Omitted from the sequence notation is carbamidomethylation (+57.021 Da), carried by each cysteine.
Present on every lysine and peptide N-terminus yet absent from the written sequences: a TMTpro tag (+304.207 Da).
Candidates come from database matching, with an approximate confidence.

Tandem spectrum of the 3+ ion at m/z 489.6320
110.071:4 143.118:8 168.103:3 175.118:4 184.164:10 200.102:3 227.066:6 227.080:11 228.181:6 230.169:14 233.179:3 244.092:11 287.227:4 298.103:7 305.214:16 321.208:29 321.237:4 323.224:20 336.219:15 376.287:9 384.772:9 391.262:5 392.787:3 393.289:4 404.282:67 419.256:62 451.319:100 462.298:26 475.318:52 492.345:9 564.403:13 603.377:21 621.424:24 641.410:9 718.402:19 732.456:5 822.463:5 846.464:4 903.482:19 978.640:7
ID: VAQDQGIK [99%]
Chemical formula: C52[13C]14H113N13[15N]4O19
Error: -0.5 ppm
Intensity explained: 56%
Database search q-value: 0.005
Precursor neutral mass: 1465.874 Da
Peaks accounted for:
200.102,int. AQ
244.092,int. QD
305.214,tag ion
376.287,a1
404.282,b1
451.319,y1
475.318,b2
564.403,y2
603.377,b3
621.424,y3
718.402,b4
732.456,y4-NH3
846.464,b5
903.482,b6

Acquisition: Protease for the digest: trypsin. Instrument | Orbitrap Exploris 480. These are deconvoluted peaks, so an ion of higher charge, the precursor included, can appear at its 1+ m/z.